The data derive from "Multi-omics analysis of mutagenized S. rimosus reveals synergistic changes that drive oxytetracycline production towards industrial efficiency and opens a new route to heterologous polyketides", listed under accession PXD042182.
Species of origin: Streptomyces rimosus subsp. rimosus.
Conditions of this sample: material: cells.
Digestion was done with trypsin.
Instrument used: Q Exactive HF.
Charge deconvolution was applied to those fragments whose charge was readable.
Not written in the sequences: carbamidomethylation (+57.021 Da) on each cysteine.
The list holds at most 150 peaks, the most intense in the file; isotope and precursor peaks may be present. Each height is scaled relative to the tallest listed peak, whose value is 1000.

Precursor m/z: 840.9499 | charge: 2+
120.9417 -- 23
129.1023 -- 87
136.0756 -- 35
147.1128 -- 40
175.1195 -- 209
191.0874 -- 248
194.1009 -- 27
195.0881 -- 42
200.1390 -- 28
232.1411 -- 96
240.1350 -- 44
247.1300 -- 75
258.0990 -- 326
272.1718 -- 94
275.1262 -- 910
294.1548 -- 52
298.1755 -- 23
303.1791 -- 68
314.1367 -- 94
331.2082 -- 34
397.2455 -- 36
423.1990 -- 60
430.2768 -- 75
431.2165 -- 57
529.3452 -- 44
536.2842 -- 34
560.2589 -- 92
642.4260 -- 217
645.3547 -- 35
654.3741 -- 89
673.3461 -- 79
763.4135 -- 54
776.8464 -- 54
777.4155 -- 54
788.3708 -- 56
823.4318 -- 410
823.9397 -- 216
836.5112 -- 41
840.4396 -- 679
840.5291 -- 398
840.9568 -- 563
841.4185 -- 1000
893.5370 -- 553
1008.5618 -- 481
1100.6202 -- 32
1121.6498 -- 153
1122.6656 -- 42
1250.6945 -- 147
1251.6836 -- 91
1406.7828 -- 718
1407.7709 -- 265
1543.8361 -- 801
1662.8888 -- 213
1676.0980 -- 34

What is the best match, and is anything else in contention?
HHGVEIN(deam)GAHVVVVGR, probability 99%

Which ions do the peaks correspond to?
175.1195 [y1]; 195.0881 [internal-HG]; 232.1411 [y2]; 247.1300 [a2]; 275.1262 [b2]; 294.1548 [internal-HGV]; 314.1367 [b3-H2O]; 331.2082 [y3]; 423.1990 [b8 2+]; 430.2768 [y4]; 431.2165 [b4]; 529.3452 [y5]; 560.2589 [b5]; 673.3461 [b6]; 763.4135 [y15-H2O 2+]; 788.3708 [b7]; 836.5112 [y8]; 840.9568 [prec 2+]; 893.5370 [y9]; 1008.5618 [y10]; 1121.6498 [y11]; 1250.6945 [y12]; 1406.7828 [y14]; 1543.8361 [y15]

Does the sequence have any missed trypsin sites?
It has none.